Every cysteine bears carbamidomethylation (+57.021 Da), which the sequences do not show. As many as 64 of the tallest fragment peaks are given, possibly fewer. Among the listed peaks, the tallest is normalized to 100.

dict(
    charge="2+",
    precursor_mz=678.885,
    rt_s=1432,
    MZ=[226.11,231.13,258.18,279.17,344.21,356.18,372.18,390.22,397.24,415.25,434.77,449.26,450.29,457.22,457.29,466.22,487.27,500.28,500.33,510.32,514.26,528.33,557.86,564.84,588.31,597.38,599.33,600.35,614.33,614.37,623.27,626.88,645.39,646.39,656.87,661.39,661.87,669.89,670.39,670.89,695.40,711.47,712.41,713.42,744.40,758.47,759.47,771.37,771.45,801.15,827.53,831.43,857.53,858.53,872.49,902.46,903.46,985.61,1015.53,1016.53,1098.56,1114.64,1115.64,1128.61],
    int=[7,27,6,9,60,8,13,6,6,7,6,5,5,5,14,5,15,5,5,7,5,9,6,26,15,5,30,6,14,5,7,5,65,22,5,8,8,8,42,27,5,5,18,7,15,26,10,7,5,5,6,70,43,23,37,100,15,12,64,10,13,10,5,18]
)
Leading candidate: NQEKVLPRLPY - 99%
Modifications: none; Formula: C62H101N17O17; Theoretical neutral mass: 1355.7561 Da; Backbone bonds with an ion: 7 of 10; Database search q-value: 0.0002; Measured neutral mass: 1355.755 Da
Marked peaks:
b2-NH3+ 226.11
y2+ 279.17
a3+ 344.21
b3+ 372.18
b4+ 500.33
y9++ 557.86
b10++ 588.31
b5+ 599.33
b5+ 13C 600.35
y5+ 645.39
y5+ 13C 646.39
precursor-H2O++ 669.89
b6-NH3+ 695.40
b6+ 712.41
b6+ 13C 713.42
y6+ 758.47
y6+ 13C 759.47
y7+ 857.53
y7+ 13C 858.53
y8+ 985.61
y9+ 1114.64
y9+ 13C 1115.64

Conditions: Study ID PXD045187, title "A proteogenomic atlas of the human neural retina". This sample is of Homo sapiens origin. The sample: material: neural retina; clinical group: healthy (no visual impairment). Enzymatic digestion was performed using chymotrypsin. Instrument used: timsTOF Pro 2. Fragment m/z values are accurate only to about 0.5.